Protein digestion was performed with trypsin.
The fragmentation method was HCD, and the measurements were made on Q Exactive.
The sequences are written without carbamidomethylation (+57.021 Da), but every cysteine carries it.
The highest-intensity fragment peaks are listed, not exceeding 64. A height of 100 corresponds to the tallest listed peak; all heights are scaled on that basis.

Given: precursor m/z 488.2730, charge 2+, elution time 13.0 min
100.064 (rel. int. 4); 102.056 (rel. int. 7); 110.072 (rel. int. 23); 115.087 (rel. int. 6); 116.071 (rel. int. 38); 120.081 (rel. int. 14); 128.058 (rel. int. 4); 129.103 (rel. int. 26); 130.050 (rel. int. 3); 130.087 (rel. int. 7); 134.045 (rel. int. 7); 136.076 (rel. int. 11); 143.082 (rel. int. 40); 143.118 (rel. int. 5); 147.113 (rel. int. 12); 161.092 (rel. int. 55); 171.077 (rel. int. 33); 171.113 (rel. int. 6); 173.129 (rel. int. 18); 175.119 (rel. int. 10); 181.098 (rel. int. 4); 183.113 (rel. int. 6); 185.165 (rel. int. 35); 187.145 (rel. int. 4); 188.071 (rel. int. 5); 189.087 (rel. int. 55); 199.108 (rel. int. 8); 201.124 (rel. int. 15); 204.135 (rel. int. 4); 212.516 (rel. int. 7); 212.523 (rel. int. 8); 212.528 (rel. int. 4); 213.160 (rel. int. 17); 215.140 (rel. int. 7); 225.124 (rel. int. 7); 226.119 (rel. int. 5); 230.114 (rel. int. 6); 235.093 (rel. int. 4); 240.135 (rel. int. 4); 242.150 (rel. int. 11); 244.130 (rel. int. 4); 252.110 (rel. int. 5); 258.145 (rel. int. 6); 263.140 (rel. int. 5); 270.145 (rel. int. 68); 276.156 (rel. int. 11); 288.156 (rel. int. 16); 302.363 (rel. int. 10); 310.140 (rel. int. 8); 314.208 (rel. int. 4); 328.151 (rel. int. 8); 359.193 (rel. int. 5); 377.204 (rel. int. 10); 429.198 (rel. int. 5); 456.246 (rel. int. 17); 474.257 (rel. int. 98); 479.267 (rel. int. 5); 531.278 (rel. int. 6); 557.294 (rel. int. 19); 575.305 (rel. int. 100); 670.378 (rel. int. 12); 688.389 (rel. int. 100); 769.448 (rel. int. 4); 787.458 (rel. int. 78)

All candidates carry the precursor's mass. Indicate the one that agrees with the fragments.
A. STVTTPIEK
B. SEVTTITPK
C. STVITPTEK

Select C (STVITPTEK). Matched b and y ions: 6 for A, 1 for B and 9 for C.

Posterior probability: 0.99
Ions assigned: 102.056 -> imm(E) | 129.103 -> y1-18 | 130.087 -> y1-17 | 147.113 -> y1 | 161.092 -> a2 | 171.077 -> b2-18 | 171.113 -> int. TP-28 | 173.129 -> int. TV-28 | 181.098 -> int. TP-18 | 183.113 -> int. TV-18 | 185.165 -> int. VI-28 | 187.145 -> int. IT-28 | 189.087 -> b2 | 199.108 -> int. TP | 201.124 -> int. TV | 213.160 -> int. VI | 215.140 -> int. IT | 258.145 -> y2-18 | 270.145 -> b3-18 | 276.156 -> y2 | 288.156 -> b3 | 310.140 -> int. PTE-18 | 314.208 -> int. TVI | 328.151 -> int. PTE | 359.193 -> y3-18 | 377.204 -> y3 | 429.198 -> int. TPTE | 456.246 -> y4-18 | 474.257 -> y4 | 479.267 -> precursor-18(2+) | 557.294 -> y5-18 | 575.305 -> y5 | 670.378 -> y6-18 | 688.389 -> y6 | 769.448 -> y7-18 | 787.458 -> y7